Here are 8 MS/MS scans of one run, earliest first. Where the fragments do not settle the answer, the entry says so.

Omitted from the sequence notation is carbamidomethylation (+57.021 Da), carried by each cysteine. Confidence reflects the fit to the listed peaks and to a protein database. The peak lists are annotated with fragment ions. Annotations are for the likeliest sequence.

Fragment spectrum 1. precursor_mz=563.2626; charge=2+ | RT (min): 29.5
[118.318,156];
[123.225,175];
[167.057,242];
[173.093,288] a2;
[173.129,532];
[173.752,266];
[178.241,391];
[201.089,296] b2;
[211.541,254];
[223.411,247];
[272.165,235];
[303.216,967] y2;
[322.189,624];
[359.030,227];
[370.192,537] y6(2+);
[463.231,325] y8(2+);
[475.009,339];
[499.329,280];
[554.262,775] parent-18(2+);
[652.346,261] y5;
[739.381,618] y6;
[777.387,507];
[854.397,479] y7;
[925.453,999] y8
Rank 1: EAADSFSDKR
Conf.: 99%
Also possible: -
Error: +0.7 ppm; Matched intensity: 55%; Cleavages seen: 5 of 9; From protein: Pyruvate kinase (pyk-1, B7WNA0); Location: 479-488

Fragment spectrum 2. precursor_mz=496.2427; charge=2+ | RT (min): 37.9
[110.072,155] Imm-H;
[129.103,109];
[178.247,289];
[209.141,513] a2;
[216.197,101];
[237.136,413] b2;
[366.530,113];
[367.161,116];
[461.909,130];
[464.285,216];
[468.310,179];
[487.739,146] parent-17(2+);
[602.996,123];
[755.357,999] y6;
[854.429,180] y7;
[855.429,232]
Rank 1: HVATFCTR
Conf.: 90%
Also possible: -
Error: +0.3 ppm; Matched intensity: 60%; Cleavages seen: 2 of 7; From protein: Protein arginine N-methyltransferase 5 (prmt-5, P46580); Location: 66-73

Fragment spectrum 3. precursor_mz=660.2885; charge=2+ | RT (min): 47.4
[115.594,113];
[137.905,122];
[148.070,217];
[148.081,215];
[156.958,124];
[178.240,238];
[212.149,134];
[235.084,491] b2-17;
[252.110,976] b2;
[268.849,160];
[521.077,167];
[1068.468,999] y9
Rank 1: NHPESVSDFCK
Conf.: 60%
Also possible: -

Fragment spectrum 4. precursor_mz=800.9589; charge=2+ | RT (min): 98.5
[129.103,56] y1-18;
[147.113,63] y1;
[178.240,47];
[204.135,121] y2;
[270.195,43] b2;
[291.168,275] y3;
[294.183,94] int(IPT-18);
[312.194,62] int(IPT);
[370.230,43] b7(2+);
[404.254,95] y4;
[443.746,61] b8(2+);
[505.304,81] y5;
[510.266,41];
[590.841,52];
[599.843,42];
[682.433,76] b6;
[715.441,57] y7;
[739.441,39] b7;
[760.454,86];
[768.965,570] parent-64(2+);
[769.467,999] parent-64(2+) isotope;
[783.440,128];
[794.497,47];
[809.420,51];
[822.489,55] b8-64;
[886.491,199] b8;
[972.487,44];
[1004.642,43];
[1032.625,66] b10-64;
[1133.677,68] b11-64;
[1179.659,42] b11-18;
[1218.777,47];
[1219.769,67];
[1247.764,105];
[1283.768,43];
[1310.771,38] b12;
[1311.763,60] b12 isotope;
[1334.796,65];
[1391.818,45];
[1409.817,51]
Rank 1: RIPTTIGM(ox)PLTISGK
Conf.: 99%
Also possible: -
Error: +0.9 ppm; Matched intensity: 76%; Cleavages seen: 9 of 14

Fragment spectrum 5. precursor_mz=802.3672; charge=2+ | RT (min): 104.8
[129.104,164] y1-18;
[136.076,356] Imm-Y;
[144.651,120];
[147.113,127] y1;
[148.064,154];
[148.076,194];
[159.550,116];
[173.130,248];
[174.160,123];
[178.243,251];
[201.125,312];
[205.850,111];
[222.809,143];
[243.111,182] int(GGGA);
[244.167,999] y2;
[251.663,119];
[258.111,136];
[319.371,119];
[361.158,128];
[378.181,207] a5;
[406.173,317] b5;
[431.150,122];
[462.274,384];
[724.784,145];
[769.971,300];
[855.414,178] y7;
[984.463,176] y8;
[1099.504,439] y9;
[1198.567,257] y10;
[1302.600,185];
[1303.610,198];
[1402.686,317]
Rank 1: YGGGAVDESYFVDPK
Conf.: 90%
Also possible: -
Error: -0.2 ppm; Matched intensity: 46%; Cleavages seen: 6 of 14; From protein: Protein ctg-1 (ctg-1, O17907); Location: 257-271

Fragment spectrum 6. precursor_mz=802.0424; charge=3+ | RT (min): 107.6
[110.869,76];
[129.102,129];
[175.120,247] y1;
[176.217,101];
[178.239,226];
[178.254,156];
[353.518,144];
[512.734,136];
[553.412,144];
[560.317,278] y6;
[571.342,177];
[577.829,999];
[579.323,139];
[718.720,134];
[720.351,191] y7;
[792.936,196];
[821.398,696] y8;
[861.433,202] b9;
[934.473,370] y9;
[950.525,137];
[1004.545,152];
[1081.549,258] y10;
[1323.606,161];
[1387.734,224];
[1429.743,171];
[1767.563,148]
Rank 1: ADGIHPNGVCSTNFLTCSGGIAR
Conf.: 90%
Also possible: -
Error: -0.2 ppm; Matched intensity: 37%; Cleavages seen: 7 of 22; From protein: Chondroitin proteoglycan-2 (cpg-2, P41996); Location: 251-273

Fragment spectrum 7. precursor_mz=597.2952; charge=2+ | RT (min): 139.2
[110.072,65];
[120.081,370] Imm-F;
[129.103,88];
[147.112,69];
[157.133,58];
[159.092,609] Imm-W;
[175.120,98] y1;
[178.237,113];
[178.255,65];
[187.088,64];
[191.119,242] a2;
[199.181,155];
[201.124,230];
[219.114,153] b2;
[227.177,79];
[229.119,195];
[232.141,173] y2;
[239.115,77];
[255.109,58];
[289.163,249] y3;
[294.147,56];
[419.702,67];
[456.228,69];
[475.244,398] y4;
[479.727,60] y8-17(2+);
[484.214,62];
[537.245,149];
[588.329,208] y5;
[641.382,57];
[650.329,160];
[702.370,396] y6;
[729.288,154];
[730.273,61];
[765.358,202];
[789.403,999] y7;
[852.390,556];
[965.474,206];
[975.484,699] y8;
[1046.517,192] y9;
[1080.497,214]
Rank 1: FAWSNLWGGR
Conf.: 99%
Also possible: -
Error: -1.6 ppm; Matched intensity: 59%; Cleavages seen: 9 of 9; From protein: Cytochrome b-c1 complex subunit 7 (CELE_T02H6.11, Q9N5E4); Location: 25-34

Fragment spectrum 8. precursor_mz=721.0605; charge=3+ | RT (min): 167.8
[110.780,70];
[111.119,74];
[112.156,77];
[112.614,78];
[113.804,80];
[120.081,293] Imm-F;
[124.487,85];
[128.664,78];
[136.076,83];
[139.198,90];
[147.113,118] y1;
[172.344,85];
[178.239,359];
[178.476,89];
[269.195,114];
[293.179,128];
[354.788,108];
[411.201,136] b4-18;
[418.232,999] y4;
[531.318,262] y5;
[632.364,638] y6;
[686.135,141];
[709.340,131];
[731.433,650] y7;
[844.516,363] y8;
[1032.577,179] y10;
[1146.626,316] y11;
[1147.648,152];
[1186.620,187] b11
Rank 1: INNSLLNFVNGMLVTLPSSK
Conf.: 90%
Also possible: -
Error: -0.7 ppm; Matched intensity: 67%; Cleavages seen: 9 of 19

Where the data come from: Organism: Caenorhabditis elegans. Recorded for this sample: material: whole body; genotype: wild type; treatment: Pseudomonas lurida MYb11; time: 12 h post L4 (young adult); medium: peptone-free medium plates. Protein digestion was performed with trypsin. Fragmentation was carried out by HCD, with Orbitrap Fusion Lumos as the instrument.